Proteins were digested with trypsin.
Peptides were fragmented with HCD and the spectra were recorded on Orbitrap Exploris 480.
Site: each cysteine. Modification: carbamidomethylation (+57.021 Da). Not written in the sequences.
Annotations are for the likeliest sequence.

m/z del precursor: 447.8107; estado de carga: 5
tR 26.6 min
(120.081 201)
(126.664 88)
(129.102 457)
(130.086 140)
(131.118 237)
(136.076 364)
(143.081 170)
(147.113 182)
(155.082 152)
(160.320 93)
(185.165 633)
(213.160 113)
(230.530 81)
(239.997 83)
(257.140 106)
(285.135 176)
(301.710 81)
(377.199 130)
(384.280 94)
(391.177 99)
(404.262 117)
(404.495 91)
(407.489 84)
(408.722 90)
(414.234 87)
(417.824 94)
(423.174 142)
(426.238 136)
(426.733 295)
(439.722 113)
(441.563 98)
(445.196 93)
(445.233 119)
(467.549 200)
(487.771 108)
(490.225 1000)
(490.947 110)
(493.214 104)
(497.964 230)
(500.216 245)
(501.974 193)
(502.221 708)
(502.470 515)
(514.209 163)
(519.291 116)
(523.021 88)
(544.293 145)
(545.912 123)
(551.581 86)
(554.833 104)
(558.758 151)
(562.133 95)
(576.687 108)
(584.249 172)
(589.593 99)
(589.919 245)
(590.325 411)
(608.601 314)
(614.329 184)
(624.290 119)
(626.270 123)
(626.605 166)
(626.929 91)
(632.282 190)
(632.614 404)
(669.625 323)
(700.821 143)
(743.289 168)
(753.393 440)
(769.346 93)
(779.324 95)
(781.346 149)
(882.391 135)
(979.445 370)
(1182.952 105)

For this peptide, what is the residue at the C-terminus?
K, that is, lysine.

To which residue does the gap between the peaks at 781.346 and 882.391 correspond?
Observed difference: 101.045. Matching residue: threonine (T). Residue mass: 101.048.

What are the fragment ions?
- y1 +K, 147.113
- y6, 781.346
- y6++, 391.177
- y7 +T, 882.391
- y8 +P, 979.445
- y8++, 490.225
- y9++ +H, 558.758
- y11++ +HF, 700.821
- y11+++, 467.549
- y12++ +H, 769.346
- y14+++ +DN, 589.593
- y15+++ +G, 608.601
- b2 +VL, 213.160
- y1-H2O, 129.102
- y1-NH3, 130.086
- a2, 185.165
- Imm-F, 120.081

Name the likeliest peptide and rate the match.
VLQAGDNHHFHPTCARCSK 99%